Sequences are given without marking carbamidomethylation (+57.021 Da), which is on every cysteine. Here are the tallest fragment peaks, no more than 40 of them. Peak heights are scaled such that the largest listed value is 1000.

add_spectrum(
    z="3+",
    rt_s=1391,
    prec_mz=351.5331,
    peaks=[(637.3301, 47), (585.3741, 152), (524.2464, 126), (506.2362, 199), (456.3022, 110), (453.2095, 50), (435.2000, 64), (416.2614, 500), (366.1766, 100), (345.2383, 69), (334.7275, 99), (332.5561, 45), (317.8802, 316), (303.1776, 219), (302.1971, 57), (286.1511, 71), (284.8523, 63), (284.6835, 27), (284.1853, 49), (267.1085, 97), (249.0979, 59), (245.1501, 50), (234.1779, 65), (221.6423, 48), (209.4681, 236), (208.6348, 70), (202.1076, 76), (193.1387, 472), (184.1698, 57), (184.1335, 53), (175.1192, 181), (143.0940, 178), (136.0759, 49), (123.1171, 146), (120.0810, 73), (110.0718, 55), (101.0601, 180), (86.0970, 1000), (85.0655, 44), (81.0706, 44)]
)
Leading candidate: EHVSAILQR
Confidence in the match: confident
Chemical formula: C45H77N15O14 | Theoretical neutral mass: 1051.5774 Da | Bonds covered: 7 of 8 | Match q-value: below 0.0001 | Species: Cupriavidus necator | Precursor neutral mass: 1051.577 Da | Stretches of unproven order: E1-H2
Fragment ions: 86.0970: immonium L/I, 110.0718: immonium H, 175.1192: y1, 208.6348: y3++, 249.0979: b2-H2O, 267.1085: b2, 286.1511: y2-NH3, 303.1776: y2, 366.1766: b3, 416.2614: y3, 435.2000: b4-H2O, 453.2095: b4, 506.2362: b5-H2O, 524.2464: b5, 637.3301: b6

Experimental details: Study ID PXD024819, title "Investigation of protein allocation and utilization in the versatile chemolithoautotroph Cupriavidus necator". Origin (species): Cupriavidus necator H16. Sample details: strain: H16 (DSM 428); genome: GCA_000009285.2; material: whole cells; setting: chemostat steady state; medium: minimal medium, ammonium limitation (fructose carbon source); dilution rate: 0.25 per hour. Peptides were produced with trypsin as the protease. The instrument in this experiment was Q Exactive HF; ions were fragmented by HCD.